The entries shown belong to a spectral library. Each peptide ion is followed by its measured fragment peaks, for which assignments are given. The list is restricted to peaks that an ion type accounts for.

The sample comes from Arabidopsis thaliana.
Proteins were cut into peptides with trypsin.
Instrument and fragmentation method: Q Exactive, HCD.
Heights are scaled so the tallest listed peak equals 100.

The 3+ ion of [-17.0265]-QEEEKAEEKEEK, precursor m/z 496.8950
```
129.1021 Th, 100 y1-H2O
130.0863 Th, 17 y1-NH3
147.1127 Th, 25 y1
213.0868 Th, 18 a2
241.0811 Th, 36 b2
258.1445 Th, 23 y2-H2O
276.1546 Th, 18 y2
322.6648 Th, 20 y5-H2O++
331.6709 Th, 5 y5++
387.1863 Th, 15 y3-H2O
405.1940 Th, 7 y3
431.7119 Th, 6 y7++
490.8933 Th, 13 precursor-H2O+++
491.2218 Th, 10 precursor-NH3+++
533.2921 Th, 6 y4
551.2714 Th, 14 y9-H2O++
607.2653 Th, 13 b10++
615.7983 Th, 19 y10-H2O++
624.7964 Th, 4 y10++
671.7803 Th, 5 b11++
680.2875 Th, 5 b6-H2O
698.2958 Th, 5 b6
827.3413 Th, 6 b7
862.4109 Th, 8 y7
```
How sure: 99%